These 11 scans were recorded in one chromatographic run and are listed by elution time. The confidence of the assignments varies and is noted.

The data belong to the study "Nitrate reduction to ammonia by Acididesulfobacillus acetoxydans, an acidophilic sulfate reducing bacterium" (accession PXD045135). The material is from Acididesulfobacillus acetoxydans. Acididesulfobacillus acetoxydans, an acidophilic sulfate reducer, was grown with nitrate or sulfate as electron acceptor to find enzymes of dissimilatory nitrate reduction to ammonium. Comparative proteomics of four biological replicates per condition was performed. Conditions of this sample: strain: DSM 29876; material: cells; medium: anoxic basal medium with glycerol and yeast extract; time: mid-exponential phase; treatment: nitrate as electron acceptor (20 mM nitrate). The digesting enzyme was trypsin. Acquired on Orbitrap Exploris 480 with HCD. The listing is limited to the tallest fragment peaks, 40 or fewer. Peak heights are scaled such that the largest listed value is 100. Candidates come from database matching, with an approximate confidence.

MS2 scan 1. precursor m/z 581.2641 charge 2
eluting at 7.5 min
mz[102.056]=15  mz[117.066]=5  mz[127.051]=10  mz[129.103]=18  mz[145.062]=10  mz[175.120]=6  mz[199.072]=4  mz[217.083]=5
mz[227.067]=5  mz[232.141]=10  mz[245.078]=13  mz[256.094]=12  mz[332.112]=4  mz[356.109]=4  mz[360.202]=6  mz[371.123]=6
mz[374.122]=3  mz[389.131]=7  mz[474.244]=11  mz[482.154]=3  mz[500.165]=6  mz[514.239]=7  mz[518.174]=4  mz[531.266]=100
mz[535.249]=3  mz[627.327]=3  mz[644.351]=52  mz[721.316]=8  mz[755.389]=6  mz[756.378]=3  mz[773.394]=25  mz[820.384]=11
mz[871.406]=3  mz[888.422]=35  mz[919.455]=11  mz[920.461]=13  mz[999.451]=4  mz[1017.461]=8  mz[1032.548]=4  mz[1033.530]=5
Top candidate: GSEDELGNQGR (0.99)
Organism: Acididesulfobacillus acetoxydans
Explained peaks:
| m/z | ion |
|---|---|
| 102.056 | E immonium |
| 117.066 | a2 |
| 127.051 | b2-H2O |
| 145.062 | b2 |
| 175.120 | y1 |
| 199.072 | internal SE-H2O |
| 217.083 | internal SE |
| 227.067 | internal ED-H2O |
| 232.141 | y2 |
| 245.078 | internal ED |
| 256.094 | b3-H2O |
| 332.112 | internal SED |
| 356.109 | internal EDE-H2O |
| 360.202 | y3 |
| 371.123 | b4-H2O |
| 374.122 | internal EDE |
| 389.131 | b4 |
| 474.244 | y4 |
| 500.165 | b5-H2O |
| 514.239 | y5-NH3 |
| 518.174 | b5 |
| 531.266 | y5 |
| 627.327 | y6-NH3 |
| 644.351 | y6 |
| 755.389 | y7-H2O |
| 773.394 | y7 |
| 888.422 | y8 |
| 999.451 | y9-H2O |
| 1017.461 | y9 |

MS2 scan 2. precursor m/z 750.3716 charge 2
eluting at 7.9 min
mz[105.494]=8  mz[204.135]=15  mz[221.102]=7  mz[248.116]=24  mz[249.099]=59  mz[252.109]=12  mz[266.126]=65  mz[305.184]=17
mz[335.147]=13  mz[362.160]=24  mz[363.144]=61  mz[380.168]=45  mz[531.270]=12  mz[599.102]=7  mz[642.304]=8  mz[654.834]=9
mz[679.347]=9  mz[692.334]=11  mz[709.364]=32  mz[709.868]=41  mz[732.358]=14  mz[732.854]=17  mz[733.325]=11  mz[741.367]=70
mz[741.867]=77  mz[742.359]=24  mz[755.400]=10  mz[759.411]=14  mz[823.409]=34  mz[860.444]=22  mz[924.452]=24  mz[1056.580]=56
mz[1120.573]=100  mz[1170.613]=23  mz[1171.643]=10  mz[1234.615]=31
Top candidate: QHNPVTGSGGM[Oxidation]LTGK (0.99)
Organism: Acididesulfobacillus acetoxydans
Explained peaks:
| m/z | ion |
|---|---|
| 204.135 | y2 |
| 248.116 | b2-H2O |
| 249.099 | b2-NH3 |
| 252.109 | internal HN |
| 266.126 | b2 |
| 305.184 | y3 |
| 362.160 | b3-H2O |
| 363.144 | b3-NH3 |
| 380.168 | b3 |
| 679.347 | y7 |
| 741.367 | p-H2O 2+ |
| 741.867 | p-NH3 2+ |
| 823.409 | y9 |
| 924.452 | y10 |
| 1056.580 | y12-CH4SO |
| 1120.573 | y12 |
| 1170.613 | y13-CH4SO |
| 1234.615 | y13 |

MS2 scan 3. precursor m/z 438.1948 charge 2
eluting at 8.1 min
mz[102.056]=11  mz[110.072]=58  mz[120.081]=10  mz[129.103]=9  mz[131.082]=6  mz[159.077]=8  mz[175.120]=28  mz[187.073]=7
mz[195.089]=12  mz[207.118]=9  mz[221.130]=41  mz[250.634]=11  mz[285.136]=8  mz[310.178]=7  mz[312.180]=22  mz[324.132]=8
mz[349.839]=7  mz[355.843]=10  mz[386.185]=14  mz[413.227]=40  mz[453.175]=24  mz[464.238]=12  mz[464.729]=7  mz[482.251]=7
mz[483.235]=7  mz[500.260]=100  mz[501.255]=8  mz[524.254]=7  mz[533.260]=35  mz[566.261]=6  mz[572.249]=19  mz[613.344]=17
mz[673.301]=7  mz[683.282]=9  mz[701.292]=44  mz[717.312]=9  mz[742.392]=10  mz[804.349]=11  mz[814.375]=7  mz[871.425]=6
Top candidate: ASDEYYK (0.90)
Organism: Acididesulfobacillus acetoxydans
Explained peaks:
| m/z | ion |
|---|---|
| 102.056 | E immonium |
| 129.103 | y1-H2O |
| 131.082 | a2 |
| 159.077 | b2 |
| 310.178 | y2 |
| 717.312 | y5 |
| 804.349 | y6 |
Another precursor seems to contribute: TFHGEELSTHR (3+, m/z 438.55): y1 175.120, y2 312.180, b3 386.185, y3 413.227, y4 500.260, b5 572.249, y5 613.344, b6 701.292, b7 814.375, y7 871.425

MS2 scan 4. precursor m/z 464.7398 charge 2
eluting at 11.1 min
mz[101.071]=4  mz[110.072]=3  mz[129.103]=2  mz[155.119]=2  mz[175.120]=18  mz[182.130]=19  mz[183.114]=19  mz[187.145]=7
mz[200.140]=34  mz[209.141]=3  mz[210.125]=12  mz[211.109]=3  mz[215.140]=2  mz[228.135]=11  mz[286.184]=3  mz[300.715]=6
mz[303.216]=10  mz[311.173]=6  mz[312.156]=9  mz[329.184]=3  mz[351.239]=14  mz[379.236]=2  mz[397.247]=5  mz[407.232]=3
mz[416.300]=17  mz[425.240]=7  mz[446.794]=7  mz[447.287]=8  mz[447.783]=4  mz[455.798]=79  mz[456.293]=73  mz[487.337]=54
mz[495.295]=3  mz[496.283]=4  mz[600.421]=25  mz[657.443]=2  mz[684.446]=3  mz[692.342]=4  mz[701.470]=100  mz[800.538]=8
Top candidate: HVDIASMR (0.90)
Organism: Acididesulfobacillus acetoxydans
Explained peaks:
| m/z | ion |
|---|---|
| 110.072 | H immonium |
| 175.120 | y1 |
| 209.141 | a2 |
| 312.156 | b6 2+ |
| 692.342 | y6 |
Another precursor seems to contribute: QVTLAIKR (2+, m/z 464.80): b2 228.135, y2 303.216, b3 329.184, y3 416.300, y4 487.337, y5 600.421, y6 701.470, y7 800.538

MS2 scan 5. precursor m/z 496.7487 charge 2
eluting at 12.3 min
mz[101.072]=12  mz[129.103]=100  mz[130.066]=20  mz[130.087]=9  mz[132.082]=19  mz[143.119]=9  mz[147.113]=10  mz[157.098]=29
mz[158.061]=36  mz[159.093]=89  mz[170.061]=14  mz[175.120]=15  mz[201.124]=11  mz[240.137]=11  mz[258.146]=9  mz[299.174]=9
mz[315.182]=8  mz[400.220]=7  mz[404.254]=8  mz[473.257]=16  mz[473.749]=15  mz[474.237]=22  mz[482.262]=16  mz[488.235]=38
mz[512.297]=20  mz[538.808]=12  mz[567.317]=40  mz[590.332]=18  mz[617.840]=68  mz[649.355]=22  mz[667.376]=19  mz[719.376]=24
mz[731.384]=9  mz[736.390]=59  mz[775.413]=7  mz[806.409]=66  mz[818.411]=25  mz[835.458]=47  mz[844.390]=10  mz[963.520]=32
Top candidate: WSEWKEK (0.99)
Organism: Acididesulfobacillus acetoxydans
Explained peaks:
| m/z | ion |
|---|---|
| 129.103 | y1-H2O |
| 130.087 | y1-NH3 |
| 147.113 | y1 |
| 159.093 | W immonium |
| 258.146 | y2-H2O |
| 404.254 | y3 |
| 488.235 | p-NH3 2+ |
| 590.332 | y4 |
| 719.376 | y5 |
| 806.409 | y6 |
Another precursor seems to contribute: GVVTGIQVSHSHIR (3+, m/z 497.28): b2 157.098, y1 175.120, y4 512.297, y5 649.355, y6 736.390, y7 835.458, y8 963.520

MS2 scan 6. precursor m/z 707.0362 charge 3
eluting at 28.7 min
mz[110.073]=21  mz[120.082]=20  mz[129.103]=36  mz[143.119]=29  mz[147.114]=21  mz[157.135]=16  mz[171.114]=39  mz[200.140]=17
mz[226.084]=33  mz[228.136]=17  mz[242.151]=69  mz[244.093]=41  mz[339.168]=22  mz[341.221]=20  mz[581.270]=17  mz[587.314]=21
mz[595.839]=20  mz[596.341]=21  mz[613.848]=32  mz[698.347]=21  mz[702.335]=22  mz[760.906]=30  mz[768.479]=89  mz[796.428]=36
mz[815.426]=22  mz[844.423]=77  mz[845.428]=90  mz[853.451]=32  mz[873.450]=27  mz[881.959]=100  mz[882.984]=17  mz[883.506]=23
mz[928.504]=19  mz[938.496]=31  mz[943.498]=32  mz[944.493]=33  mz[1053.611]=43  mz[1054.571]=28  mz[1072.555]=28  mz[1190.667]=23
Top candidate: ENLGNAAQMHGIDPQALLAR (0.90)
Organism: Acididesulfobacillus acetoxydans
Explained peaks:
| m/z | ion |
|---|---|
| 110.073 | H immonium |
| 200.140 | internal NL-CO |
| 226.084 | b2-H2O |
| 228.136 | internal NL |
| 244.093 | b2 |
| 339.168 | b3-H2O |
| 581.270 | b6-H2O |
| 595.839 | y11 2+ |
| 596.341 | y11 2+ M+1 |
| 760.906 | y14 2+ |
| 768.479 | y7 |
| 796.428 | y15 2+ |
| 853.451 | y16 2+ |
| 873.450 | y17-NH3 2+ |
| 881.959 | y17 2+ |
| 883.506 | y8 |
| 938.496 | y18 2+ |
| 1053.611 | y10 |
| 1190.667 | y11 |
Another precursor seems to contribute: GIAVQVPAWDVEK (2+, m/z 706.39): y1 147.114, b2 171.114, b3 242.151, b4 341.221, y7 844.423, y8 943.498

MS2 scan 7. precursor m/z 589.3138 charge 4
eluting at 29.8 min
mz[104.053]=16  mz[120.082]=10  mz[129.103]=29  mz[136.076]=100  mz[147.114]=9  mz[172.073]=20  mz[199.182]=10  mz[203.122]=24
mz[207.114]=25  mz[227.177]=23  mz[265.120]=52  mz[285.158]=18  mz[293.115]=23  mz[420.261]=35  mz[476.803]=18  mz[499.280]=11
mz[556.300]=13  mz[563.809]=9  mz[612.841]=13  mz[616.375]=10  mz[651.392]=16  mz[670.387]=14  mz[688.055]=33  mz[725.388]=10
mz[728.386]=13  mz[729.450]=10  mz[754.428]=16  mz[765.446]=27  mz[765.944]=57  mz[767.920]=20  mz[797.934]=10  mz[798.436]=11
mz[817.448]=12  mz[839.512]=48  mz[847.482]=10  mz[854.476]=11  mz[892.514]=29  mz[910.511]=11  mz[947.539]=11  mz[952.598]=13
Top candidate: YEPEKIADALLNSGVADKVGHK (0.90)
Organism: Acididesulfobacillus acetoxydans
Explained peaks:
| m/z | ion |
|---|---|
| 129.103 | y1-H2O |
| 136.076 | Y immonium |
| 147.114 | y1 |
| 265.120 | a2 |
| 293.115 | b2 |
| 499.280 | y10 2+ |
| 556.300 | y11 2+ |
| 612.841 | y12 2+ |
| 688.055 | y20 3+ |
| 754.428 | y7 |
| 797.934 | y16 2+ |
| 798.436 | y16 2+ M+1 |
| 854.476 | y17 2+ |
| 892.514 | y9-H2O |
| 910.511 | y9 |

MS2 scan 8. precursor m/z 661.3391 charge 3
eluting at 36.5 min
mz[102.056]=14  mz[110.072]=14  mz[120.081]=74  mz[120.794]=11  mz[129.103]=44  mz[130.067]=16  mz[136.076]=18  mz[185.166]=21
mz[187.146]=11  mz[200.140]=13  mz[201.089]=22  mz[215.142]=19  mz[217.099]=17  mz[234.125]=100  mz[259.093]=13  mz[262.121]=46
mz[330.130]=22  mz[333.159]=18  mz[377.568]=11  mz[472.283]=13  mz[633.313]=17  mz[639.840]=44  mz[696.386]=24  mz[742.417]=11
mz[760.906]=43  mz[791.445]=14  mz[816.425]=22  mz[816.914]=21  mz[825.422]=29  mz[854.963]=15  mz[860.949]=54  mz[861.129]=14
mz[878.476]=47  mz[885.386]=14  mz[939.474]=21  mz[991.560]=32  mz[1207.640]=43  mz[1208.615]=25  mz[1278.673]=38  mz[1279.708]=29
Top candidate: NFAEEIASELSYRPVEK (0.99)
Organism: Acididesulfobacillus acetoxydans
Explained peaks:
| m/z | ion |
|---|---|
| 102.056 | E immonium |
| 120.081 | F immonium |
| 129.103 | y1-H2O |
| 130.067 | y2-NH3 2+ |
| 136.076 | Y immonium |
| 201.089 | internal AE |
| 234.125 | a2 |
| 259.093 | internal EE |
| 262.121 | b2 |
| 330.130 | internal AEE |
| 333.159 | b3 |
| 472.283 | y4 |
| 639.840 | y11 2+ |
| 696.386 | y12 2+ |
| 760.906 | y13 2+ |
| 791.445 | y6 |
| 816.425 | y14-H2O 2+ |
| 816.914 | y14-NH3 2+ |
| 825.422 | y14 2+ |
| 860.949 | y15 2+ |
| 878.476 | y7 |
| 991.560 | y8 |
| 1207.640 | y10 |
| 1278.673 | y11 |

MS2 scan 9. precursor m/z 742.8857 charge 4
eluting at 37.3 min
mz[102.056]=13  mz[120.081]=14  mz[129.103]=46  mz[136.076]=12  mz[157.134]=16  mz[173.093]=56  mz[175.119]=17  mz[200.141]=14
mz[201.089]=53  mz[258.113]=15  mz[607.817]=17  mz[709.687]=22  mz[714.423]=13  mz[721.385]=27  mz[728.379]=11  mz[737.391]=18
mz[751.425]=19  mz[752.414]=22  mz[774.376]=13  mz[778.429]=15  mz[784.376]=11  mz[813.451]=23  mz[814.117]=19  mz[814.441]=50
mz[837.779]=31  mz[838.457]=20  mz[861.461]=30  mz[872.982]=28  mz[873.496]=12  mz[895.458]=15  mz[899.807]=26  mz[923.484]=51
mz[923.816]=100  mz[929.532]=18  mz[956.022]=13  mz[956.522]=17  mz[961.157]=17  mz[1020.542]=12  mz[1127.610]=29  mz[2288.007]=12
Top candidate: AEADAAWGSAKDAVALLNPLREEQGVMR (0.90)
Organism: Acididesulfobacillus acetoxydans
Explained peaks:
| m/z | ion |
|---|---|
| 102.056 | E immonium |
| 173.093 | a2 |
| 175.119 | y1 |
| 201.089 | b2 |
| 607.817 | y10 2+ |
| 721.385 | y12 2+ |
| 813.451 | y14 2+ |
| 837.779 | y23 3+ |
| 861.461 | y24 3+ |
| 899.807 | y25 3+ |
| 923.484 | y26 3+ |
| 923.816 | y26 3+ M+1 |
| 956.022 | y17 2+ |
| 956.522 | y17 2+ M+1 |
| 1127.610 | y21 2+ |

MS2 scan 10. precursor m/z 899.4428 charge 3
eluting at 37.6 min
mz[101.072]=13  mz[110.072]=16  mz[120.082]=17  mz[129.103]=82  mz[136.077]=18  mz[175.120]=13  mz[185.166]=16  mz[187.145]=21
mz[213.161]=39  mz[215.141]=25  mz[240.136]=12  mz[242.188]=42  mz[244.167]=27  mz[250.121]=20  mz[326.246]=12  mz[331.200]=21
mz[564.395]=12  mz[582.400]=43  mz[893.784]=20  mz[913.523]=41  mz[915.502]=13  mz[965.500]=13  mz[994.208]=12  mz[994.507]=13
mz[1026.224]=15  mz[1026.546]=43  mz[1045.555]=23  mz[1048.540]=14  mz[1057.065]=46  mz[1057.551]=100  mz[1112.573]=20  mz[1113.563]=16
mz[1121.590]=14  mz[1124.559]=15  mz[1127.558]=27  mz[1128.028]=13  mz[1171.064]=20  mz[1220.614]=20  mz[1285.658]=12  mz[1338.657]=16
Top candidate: KQVSPLDDEFAKDVSEFGSLDELK (0.60)
Explained peaks:
| m/z | ion |
|---|---|
| 101.072 | Q immonium |
| 120.082 | F immonium |
| 129.103 | y1-H2O |
| 240.136 | b2-NH3 |
| 242.188 | y2-H2O |
| 893.784 | p-NH3 3+ |
| 994.507 | b9-H2O |
| 1124.559 | y10 |
| 1127.558 | y20 2+ |
| 1171.064 | y21 2+ |
| 1220.614 | y22 2+ |
| 1338.657 | y12 |
Another precursor seems to contribute: VILKQPFGAMLNNFAHPAALMVSPK (3+, m/z 898.83): b2 213.161, y2 244.167, b3 326.246, y3 331.200, b5 582.400, y9 913.523

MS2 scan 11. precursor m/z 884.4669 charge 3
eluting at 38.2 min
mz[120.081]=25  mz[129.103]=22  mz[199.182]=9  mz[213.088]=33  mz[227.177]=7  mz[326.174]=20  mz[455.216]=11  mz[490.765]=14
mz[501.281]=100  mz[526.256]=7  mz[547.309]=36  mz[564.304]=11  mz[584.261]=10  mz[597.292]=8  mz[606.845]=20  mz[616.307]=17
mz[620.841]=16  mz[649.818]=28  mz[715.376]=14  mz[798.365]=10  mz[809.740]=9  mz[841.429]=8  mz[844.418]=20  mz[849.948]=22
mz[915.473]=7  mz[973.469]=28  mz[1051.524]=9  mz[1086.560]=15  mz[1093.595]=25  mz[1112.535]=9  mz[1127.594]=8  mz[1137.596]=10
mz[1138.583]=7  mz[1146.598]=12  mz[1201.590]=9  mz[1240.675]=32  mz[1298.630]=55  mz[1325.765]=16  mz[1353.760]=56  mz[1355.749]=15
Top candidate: IPLALRAENDFLPDLEEVDPGTAR (0.90)
Organism: Acididesulfobacillus acetoxydans
Explained peaks:
| m/z | ion |
|---|---|
| 120.081 | F immonium |
| 213.088 | internal PD |
| 326.174 | internal LPD |
| 455.216 | internal PDLE |
| 501.281 | y5 |
| 547.309 | b10 2+ |
| 584.261 | internal PDLEE |
| 616.307 | y6 |
| 620.841 | b11 2+ |
| 649.818 | y12 2+ |
| 715.376 | y7 |
| 844.418 | y8 |
| 973.469 | y9 |
| 1086.560 | y10 |
| 1093.595 | b10 |
| 1201.590 | y11 |
| 1240.675 | b11 |
| 1298.630 | y12 |
| 1325.765 | a12 |
| 1353.760 | b12 |